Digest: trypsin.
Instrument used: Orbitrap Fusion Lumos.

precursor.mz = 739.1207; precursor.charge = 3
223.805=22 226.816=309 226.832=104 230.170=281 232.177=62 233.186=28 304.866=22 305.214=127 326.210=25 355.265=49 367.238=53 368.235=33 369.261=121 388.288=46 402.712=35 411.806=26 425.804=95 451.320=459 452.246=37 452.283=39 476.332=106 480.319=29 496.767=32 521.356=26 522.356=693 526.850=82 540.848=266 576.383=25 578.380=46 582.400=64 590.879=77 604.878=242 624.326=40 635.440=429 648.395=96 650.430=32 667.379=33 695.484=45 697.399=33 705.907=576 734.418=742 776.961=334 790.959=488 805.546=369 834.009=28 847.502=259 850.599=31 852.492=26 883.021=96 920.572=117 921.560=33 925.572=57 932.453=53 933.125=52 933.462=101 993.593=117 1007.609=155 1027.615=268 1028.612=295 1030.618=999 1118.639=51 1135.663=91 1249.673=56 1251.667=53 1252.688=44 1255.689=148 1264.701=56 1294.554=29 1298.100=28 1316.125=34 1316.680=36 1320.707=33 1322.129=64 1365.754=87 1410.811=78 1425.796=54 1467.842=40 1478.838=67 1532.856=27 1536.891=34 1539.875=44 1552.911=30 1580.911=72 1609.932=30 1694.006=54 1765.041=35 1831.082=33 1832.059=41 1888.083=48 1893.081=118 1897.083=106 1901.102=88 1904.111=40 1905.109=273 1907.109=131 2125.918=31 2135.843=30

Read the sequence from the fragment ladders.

Precursor at m/z 739.1207 and 3+, hence neutral mass 2214.340 Da.

y ions read from the C-terminal end; the starting point is water plus a proton (19.018):
y1 451.320: +432.302 = K(+304.21)
y2 522.356: +71.036 = A
y3 635.440: +113.084 = L/I
y5 805.546: +170.106 = a gap, perhaps A + V, or G + L/I
y6 920.572: +115.026 = D
y7 1007.609: +87.037 = S
y8 1135.663: +128.054 = Q
y9 1264.701: +129.038 = E
y10 1365.754: +101.053 = T
y11 1478.838: +113.084 = L/I
Gap from the last y ion to MH+: 736.51 = K(+304.21) with the terminal +304.21

Reading from the N-terminal end, the b series starts at a proton (1.007):
b2 850.599: +849.592 = a gap, perhaps K(+304.21) + L/I, after taking off the terminal +304.21
b 1410.811: +560.212 = residues left unassigned
b 1580.911: +170.100 = a gap, perhaps A + V, or G + L/I
b 1694.006: +113.095 = L/I
b 1765.041: +71.035 = A
From: last b ion; to: whole peptide (MH+ - H2O); difference: 432.30 = K(+304.21)

What the steps support is (+304.21)-K(+304.21)LTEQSD(170.100 Da)LAK(+304.21); they leave the rest open. I and L are not distinguished.

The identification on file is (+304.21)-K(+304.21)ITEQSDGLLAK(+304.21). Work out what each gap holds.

GL weighs 170.106, for the gap of 170.100.
Its calculated mass is 2214.341 Da, and the precursor gives 2214.340.

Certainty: 99%
Matched peaks: 451.320 y1, 522.356 y2, 635.440 y3, 805.546 y5, 920.572 y6, 1007.609 y7, 1135.663 y8, 1264.701 y9, 1365.754 y10, 1478.838 y11, 369.261 b1++, 850.599 b2, 425.804 b2++, 476.332 b3++, 540.848 b4++, 604.878 b5++, 648.395 b6++, 1410.811 b7, 705.907 b7++, 734.418 b8++, 1580.911 b9, 790.959 b9++, 1694.006 b10, 847.502 b10++, 1765.041 b11, 883.021 b11++, 1118.639 y8-NH3, 697.399 b7-NH3++, 1552.911 a9, 305.214 whole tag